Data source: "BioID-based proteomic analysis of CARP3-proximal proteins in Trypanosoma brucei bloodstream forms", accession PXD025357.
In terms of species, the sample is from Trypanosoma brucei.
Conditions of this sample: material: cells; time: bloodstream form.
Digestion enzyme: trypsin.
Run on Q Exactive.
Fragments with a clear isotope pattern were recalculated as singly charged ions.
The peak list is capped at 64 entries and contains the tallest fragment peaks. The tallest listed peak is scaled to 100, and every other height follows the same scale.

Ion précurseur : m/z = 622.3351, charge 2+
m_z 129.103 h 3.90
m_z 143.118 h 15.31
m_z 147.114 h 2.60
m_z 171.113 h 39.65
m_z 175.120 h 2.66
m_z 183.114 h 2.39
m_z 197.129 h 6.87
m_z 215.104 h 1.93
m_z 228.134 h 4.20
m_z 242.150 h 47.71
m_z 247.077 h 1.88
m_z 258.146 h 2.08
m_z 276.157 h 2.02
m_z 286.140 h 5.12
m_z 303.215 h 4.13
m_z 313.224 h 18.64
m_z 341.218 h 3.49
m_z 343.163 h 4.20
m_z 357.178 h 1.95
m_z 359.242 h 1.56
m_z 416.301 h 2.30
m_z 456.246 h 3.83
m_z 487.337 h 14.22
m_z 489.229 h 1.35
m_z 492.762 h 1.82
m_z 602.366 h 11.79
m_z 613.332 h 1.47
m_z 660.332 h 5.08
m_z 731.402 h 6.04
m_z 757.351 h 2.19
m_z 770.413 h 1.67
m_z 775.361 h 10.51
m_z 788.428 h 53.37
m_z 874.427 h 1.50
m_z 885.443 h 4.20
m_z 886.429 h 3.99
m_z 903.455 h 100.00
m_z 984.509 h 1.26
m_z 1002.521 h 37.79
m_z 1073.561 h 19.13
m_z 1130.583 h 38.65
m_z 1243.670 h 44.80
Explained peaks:
* 903.455 = y8
* 788.428 = y7
* 242.150 = b3
* 1243.670 = prec
* 171.113 = b2
* 1130.583 = y11
* 1002.521 = y9
* 1073.561 = y10
* 313.224 = a4
* 143.118 = a2
* 487.337 = y4
* 602.366 = y5
* 731.402 = y6
* 286.140 = internal-AVD
* 228.134 = internal-GAV
* 885.443 = y8-H2O
* 343.163 = internal-GAVD
* 303.215 = y2
* 886.429 = y8-NH3
* 129.103 = y1-H2O
* 456.246 = b5
* 341.218 = b4
* 147.114 = y1
* 416.301 = y3
* 215.104 = internal-VD
* 492.762 = y9-H2O²⁺
* 770.413 = y7-H2O
* 613.332 = prec-H2O²⁺
* 984.509 = y9-H2O
Potential peptides:
1) LGAVDGEDAIRK (firm, 99%)
Mods: none; Molecular formula: C52H90N16O19; Theoretical neutral mass: 1242.6568 Da; Error: -0.9 ppm; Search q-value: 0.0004; Species: Trypanosoma brucei; Stretches of unproven order: none